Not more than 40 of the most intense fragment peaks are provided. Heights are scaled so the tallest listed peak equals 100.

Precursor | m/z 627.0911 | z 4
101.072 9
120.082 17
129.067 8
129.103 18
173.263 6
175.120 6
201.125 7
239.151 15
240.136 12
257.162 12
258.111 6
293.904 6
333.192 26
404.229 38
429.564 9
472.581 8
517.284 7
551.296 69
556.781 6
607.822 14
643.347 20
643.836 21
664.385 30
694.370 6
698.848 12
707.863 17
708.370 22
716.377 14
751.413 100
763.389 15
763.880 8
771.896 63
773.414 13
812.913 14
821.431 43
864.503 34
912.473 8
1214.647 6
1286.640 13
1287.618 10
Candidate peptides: {"KQPQYKPMNVAEQVISLFAGTR": 0.99}
Mods: none; Molecular formula: C112H181N31O32S; Error: +5.7 ppm; Intensity explained: 82%; Bond coverage: 12 of 21; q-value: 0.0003; Measured neutral mass: 2504.335 Da; Order taken from the database: K1-Q2, P3-V10, G20-T21
What each peak is: 751.41: y7 | 551.30: y5 | 771.90: b13(2+) | 821.43: b14(2+) | 404.23: y4 | 864.50: y8 | 664.39: y6 | 333.19: y3 | 708.37: b12(2+) M+1 | 643.35: b11(2+) | 707.86: b12(2+) | 120.08: immonium F | 763.39: b13-17(2+) | 239.15: b2-18 | 812.91: b14-17(2+) | 607.82: b10(2+) | 257.16: b2 | 240.14: b2-17 | 698.85: b12-18(2+) | 101.07: immonium Q | 129.07: AG internal | 912.47: b16-18(2+) | 201.13: IS internal | 517.28: PQYK internal | 1214.65: b10 | 258.11: EQ internal | 175.12: y1

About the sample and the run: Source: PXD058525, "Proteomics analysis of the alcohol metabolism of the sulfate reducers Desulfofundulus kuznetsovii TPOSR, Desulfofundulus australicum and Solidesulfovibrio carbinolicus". Sample details: material: cells; genotype: wild type; treatment: electron donor: methanol; dose: 20 mM; medium: sulfate basal medium with cobalt and vitamin B12; time: mid-exponential phase. Digestion of the proteins employed trypsin. The measurements used Orbitrap Exploris 480 as the mass spectrometer and HCD for fragmentation.